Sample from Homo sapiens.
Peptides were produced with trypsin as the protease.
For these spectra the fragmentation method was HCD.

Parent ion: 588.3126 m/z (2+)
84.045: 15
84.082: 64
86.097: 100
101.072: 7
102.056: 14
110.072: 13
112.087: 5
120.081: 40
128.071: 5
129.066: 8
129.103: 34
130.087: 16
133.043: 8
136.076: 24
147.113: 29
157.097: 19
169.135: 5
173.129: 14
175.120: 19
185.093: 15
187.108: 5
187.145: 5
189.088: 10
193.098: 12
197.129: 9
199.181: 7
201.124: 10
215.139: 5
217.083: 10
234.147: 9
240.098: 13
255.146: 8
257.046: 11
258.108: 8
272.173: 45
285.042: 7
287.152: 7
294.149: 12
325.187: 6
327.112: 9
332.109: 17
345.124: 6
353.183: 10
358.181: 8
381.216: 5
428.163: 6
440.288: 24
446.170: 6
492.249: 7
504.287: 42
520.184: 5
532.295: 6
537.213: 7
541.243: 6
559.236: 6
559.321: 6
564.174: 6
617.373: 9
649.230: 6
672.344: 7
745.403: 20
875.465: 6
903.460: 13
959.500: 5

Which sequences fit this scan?
PSC(cam)TIIPLM(ox)K (prob. 99%)

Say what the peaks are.
y1 147.113 | y2 294.149 | y4 504.287 | y5 617.373 | b2 185.093 | b3 345.124 | b4 446.170 | b6 672.344 | y1-H2O 129.103 | y1-NH3 130.087 | y4-CH4SO 440.288 | b3-H2O 327.112 | b4-H2O 428.163 | b5-H2O 541.243 | a2 157.097 | internal PLM(ox) 358.181 | immonium K-NH3 84.082 | immonium L/I 86.097 | immonium C(cam) 133.043

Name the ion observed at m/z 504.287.
That's y4 at m/z 504.287, in other words the last 4 residues (PLMK), charge 1+.

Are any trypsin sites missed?
Zero.

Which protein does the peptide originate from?
Fatty acid synthase (FASN, P49327), residues 777 to 786.